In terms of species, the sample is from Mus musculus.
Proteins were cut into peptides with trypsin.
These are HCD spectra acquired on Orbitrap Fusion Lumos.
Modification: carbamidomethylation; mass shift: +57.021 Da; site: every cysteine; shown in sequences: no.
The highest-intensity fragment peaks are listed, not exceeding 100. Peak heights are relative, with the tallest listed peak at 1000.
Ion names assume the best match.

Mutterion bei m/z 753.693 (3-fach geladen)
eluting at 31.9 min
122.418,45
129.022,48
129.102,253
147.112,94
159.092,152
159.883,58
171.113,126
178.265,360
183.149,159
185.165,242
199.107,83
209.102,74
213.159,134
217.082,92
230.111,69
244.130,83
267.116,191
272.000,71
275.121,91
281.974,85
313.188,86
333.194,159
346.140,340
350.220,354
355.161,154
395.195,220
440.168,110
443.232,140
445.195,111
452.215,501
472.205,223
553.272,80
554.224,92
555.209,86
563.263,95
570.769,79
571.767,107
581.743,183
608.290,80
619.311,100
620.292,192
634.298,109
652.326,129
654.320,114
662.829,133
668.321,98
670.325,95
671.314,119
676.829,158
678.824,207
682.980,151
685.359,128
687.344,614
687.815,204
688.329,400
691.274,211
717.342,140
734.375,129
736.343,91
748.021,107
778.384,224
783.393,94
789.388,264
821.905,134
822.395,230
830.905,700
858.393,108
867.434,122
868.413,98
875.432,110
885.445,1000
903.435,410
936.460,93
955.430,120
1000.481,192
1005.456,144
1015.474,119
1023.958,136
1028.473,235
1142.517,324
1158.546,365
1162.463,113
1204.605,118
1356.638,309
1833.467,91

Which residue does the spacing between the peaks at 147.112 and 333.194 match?
With a residue mass of 186.079, tryptophan (W) matches the gap of 186.082.

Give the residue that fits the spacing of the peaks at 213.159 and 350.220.
The difference is 137.061, which corresponds to histidine (H), residue mass 137.059.

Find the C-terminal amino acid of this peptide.
Residue: lysine (K).

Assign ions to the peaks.
147.112 y1 | 333.194 y2 | 687.344 y5 | 885.445 y7 | 443.232 y7++ | 1356.638 y12 | 678.824 y12++ | 955.430 y17++ | 1023.958 y18++ | 682.980 y18+++ | 213.159 b2 | 350.220 b3 | 652.326 b6 | 789.388 b7 | 395.195 b7++ | 903.435 b8 | 452.215 b8++ | 1000.481 b9 | 1158.546 b11 | 687.815 b13++ | 736.343 b14++ | 129.102 y1-H2O | 670.325 y5-NH3 | 867.434 y7-H2O | 868.413 y7-NH3 | 830.905 y15-H2O++ | 570.769 b11-H2O++ | 185.165 a2 | 875.432 a8 | 748.021 precursor-NH3+++ | 171.113 int. PT-CO | 199.107 int. PT | 209.102 int. HA | 217.082 int. TD | 355.161 int. PEQ | 472.205 int. PTGTD | 159.092 Imm-W

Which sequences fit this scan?
VLHACAHNPTGTDPTPEQWK - very strong